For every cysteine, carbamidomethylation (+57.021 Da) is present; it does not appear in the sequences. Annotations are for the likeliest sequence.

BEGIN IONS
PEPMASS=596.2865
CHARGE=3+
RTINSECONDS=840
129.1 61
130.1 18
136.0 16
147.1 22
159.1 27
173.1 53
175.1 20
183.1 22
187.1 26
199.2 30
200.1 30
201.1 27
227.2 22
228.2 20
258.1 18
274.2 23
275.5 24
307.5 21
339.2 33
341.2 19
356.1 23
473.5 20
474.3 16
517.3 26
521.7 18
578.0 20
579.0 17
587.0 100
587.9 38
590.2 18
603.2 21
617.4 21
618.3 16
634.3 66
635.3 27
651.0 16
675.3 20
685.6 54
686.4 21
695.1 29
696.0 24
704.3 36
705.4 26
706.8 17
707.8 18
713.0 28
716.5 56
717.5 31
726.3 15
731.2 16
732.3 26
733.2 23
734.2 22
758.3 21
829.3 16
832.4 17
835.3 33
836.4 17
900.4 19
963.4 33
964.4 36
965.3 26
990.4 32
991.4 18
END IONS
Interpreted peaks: 147.1 [y1 +K], 758.3 [y7], 829.3 [y8 +A], 900.4 [y9 +A], 521.7 [y11 2+ +AA], 685.6 [y15 2+], 173.1 [b2 +DG], 129.1 [y1-H2O], 274.2 [a3], 590.2 [y5 or b14-H2O 2+]
Suggested sequence: DGEDAADAAAAAPAKESVK
ID confidence: 0.90
Elemental formula: C73H119N21O31; Monoisotopic mass: 1785.8381 Da; Precursor mass error: -0.2 ppm; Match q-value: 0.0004; Protein match: Bacchus (Bacc, Q9VQF7); Location: 57-75; Species: Drosophila melanogaster; Neutral mass: 1785.838 Da

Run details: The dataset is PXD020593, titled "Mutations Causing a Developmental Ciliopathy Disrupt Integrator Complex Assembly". Species in the dataset: Drosophila melanogaster and Homo sapiens. Sample details: strain: S2. The protease here was trypsin. Measurements were performed with Orbitrap Fusion as the instrument. MS2 resolution: low (0.5 m/z tolerance).